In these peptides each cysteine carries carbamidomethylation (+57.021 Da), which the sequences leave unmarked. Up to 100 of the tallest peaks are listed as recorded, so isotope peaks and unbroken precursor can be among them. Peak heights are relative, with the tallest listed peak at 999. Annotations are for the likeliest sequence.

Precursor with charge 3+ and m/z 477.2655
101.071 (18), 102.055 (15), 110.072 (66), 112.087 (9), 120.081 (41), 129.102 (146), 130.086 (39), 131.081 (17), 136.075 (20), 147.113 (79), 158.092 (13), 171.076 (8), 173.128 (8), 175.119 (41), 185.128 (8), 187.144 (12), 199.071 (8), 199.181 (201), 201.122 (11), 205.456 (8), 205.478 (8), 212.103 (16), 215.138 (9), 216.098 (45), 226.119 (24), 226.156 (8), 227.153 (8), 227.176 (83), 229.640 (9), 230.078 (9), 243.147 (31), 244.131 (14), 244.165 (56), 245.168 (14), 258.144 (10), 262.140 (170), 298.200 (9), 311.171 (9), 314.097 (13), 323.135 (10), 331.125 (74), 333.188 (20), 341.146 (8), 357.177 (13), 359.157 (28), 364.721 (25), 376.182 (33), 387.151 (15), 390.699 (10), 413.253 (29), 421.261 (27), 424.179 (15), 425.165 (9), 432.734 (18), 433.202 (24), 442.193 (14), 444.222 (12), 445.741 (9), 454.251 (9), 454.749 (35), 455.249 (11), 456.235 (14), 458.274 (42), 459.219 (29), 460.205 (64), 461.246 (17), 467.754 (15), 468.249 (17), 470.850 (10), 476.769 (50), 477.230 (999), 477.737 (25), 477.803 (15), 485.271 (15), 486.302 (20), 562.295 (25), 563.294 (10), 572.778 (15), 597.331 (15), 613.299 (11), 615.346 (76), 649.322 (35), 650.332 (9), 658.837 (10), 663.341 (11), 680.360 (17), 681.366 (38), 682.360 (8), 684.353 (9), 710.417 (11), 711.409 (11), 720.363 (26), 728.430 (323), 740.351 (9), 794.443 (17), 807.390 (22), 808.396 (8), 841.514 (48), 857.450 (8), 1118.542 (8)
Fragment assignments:
ion	m/z
y1 +R	175.119
y3 +AS	333.188
y4 +Q	461.246
y5 +T	562.295
y6 +S	649.322
y7 +A	720.363
y8 +S	807.390
y13++	658.837
b2 +IA	185.128
b7	710.417
b10++ +AST	485.271
y1-NH3	158.092
y4-NH3	444.222
Imm-Q	101.071
Imm-R-NH3	112.087
y5 isotope	563.294
y8 isotope	808.396
Proposed sequence: IAKPNVSASTQASR (prob. 90%)
Mods: none
Calculated mass: 1428.7685 Da
Precursor error: +4.3 ppm
Explained intensity: 8%
Bond coverage: 9 of 13
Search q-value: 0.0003
Protein: Serine-protein kinase ATM (ATM, Q13315)
Species: Homo sapiens
Order not fixed by the main ion series: K3-V6, A12-S13

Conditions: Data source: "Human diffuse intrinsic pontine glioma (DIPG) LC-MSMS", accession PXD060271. Species: Homo sapiens. Recorded for this sample: material: cells; extract: anti-Flag immunoprecipitation. The peptides come from proteins digested with trypsin. Instrument used: Q Exactive HF. Fragmentation used: HCD.